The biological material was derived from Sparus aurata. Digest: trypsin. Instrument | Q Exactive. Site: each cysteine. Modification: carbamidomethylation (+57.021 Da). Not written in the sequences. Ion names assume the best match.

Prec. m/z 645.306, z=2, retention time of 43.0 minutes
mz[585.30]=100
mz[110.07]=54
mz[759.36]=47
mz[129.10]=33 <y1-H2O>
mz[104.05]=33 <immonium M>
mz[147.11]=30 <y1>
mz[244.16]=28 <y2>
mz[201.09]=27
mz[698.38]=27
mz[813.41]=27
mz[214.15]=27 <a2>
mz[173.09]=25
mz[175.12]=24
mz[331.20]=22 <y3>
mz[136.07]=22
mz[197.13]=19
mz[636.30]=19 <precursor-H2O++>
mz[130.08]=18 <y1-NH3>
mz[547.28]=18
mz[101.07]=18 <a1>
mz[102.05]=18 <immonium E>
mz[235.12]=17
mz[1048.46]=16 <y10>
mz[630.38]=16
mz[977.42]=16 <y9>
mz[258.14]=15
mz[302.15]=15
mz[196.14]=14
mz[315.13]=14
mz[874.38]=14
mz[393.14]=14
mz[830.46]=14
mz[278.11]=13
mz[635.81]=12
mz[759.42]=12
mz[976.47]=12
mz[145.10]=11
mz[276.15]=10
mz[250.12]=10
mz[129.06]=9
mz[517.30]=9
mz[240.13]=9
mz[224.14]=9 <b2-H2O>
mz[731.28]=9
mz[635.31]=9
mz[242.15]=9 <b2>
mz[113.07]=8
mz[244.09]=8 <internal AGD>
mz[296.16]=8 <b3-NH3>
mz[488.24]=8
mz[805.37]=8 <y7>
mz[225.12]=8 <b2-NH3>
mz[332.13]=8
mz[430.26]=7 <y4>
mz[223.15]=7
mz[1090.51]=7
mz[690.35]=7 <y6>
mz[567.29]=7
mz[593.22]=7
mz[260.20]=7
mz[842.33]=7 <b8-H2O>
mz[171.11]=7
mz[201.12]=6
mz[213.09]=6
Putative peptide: QLAGDDMEVSPK
ID confidence: high, 99%
PTMs: none
Formula: C53H88N14O21S
Share of listed intensity explained: 32%
Bonds covered: 8 of 11
Protein's organism: Sparus aurata
Residues the ladder does not order: Q1-L2, G4-D5, M7-E8